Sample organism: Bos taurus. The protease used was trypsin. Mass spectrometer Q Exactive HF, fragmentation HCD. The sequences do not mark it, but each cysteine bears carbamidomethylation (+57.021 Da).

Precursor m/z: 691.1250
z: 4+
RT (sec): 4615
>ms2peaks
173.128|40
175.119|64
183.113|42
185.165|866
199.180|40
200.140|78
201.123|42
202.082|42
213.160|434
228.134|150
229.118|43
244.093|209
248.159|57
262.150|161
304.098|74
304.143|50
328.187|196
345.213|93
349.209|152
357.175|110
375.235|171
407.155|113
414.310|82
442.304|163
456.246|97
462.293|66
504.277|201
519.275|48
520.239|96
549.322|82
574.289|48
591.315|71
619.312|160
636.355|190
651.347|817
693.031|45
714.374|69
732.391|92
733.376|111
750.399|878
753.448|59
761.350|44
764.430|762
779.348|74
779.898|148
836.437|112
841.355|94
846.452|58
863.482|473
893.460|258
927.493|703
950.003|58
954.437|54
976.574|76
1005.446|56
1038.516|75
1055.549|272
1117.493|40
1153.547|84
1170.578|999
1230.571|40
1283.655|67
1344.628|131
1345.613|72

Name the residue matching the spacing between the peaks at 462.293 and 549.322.
Taking the difference yields 87.029, in agreement with serine (S), residue mass 87.032.

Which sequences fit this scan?
KISIPVDTSNRDTMLNIINSSITTK
Est. probability: 0.99

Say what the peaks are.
{"248.159": "y2+", "349.209": "y3+", "414.310": "a4+", "442.304": "b4+", "462.293": "y4+", "549.322": "y5+", "636.355": "y6+", "714.374": "b13++", "732.391": "y7-H2O+", "733.376": "y7-NH3+", "750.399": "y7+", "753.448": "b7+", "779.898": "b14++", "836.437": "b15++", "846.452": "y8-NH3+", "863.482": "y8+", "893.460": "b16++", "950.003": "b17++", "976.574": "y9+"}
Further peaks fit a co-eluting peptide: VLDQYIFELSR, charge 2, m/z 691.87; its peaks: y1+ 175.119, b2+ 213.160, y2+ 262.150, b3+ 328.187, y3+ 375.235, b4+ 456.246, y4+ 504.277, b5+ 619.312, y5+ 651.347, y6+ 764.430, y7+ 927.493, y8+ 1055.549, y9+ 1170.578, y10+ 1283.655